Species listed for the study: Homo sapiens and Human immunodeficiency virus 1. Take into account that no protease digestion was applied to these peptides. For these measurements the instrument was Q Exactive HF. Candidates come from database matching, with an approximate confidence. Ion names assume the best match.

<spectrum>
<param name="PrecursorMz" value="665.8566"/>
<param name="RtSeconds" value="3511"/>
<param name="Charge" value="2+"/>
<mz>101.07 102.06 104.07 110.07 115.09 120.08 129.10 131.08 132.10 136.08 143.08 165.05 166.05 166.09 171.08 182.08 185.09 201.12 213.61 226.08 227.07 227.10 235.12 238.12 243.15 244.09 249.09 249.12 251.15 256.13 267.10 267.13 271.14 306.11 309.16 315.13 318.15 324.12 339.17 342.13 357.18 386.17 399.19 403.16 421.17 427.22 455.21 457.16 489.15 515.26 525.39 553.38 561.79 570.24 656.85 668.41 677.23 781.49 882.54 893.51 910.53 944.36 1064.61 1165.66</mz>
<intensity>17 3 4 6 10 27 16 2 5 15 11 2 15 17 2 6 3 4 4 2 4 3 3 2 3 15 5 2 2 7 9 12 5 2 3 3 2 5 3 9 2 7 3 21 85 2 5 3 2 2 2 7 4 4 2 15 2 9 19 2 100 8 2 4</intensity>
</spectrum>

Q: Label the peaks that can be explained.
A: 102.06 [Imm-E] | 166.05 [y1] | 227.10 [internal EP] | 238.12 [internal PGT-H2O] | 249.09 [y2-H2O] | 256.13 [internal PGT] | 267.10 [y2] | 306.11 [y3-H2O] | 324.12 [y3] | 357.18 [y4-CH4SO] | 403.16 [y4-H2O] | 421.17 [y4] | 455.21 [internal DLEP] | 525.39 [a5] | 553.38 [b5] | 656.85 [parent-H2O²⁺] | 668.41 [b6] | 781.49 [b7] | 882.54 [a8] | 893.51 [b8-NH3] | 910.53 [b8] | 1064.61 [b10] | 1165.66 [b11]

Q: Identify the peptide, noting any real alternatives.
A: RAILVDLEPGTM[Oxidation]
Assignment confidence: almost certain